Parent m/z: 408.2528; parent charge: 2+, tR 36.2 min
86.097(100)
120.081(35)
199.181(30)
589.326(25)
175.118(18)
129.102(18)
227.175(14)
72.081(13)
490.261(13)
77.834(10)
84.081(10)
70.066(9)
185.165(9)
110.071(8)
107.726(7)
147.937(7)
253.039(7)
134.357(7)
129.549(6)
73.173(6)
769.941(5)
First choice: ILVLSDR
Posterior probability: 0.90
Modified residues: none; Theoretical neutral mass: 814.4913 Da; Mass error: -0.3 ppm; Precursor neutral mass: 814.491 Da; Order not shown by the fragments: L4-D6
Peak annotations:
86.097(100) [L/I immonium]
120.081(35) [unknown]
199.181(30) [a2+]
589.326(25) [y5+]
175.118(18) [y1+]
129.102(18) [unknown]
227.175(14) [b2+]
72.081(13) [V immonium]
490.261(13) [y4+]
77.834(10) [unknown]
84.081(10) [unknown]
70.066(9) [unknown]
185.165(9) [unknown]
110.071(8) [unknown]
107.726(7) [unknown]
147.937(7) [unknown]
253.039(7) [unknown]
134.357(7) [unknown]
129.549(6) [unknown]
73.173(6) [unknown]
769.941(5) [unknown]

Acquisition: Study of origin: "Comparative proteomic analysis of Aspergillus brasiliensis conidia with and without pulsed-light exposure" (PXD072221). The biological source of the sample is Aspergillus brasiliensis CBS 101740. Sample details: strain: CBS 101740; material: conidia; treatment: pulsed light; dose: 1.24 J/cm2. Digestion: trypsin. The peptides were measured on Q Exactive HF.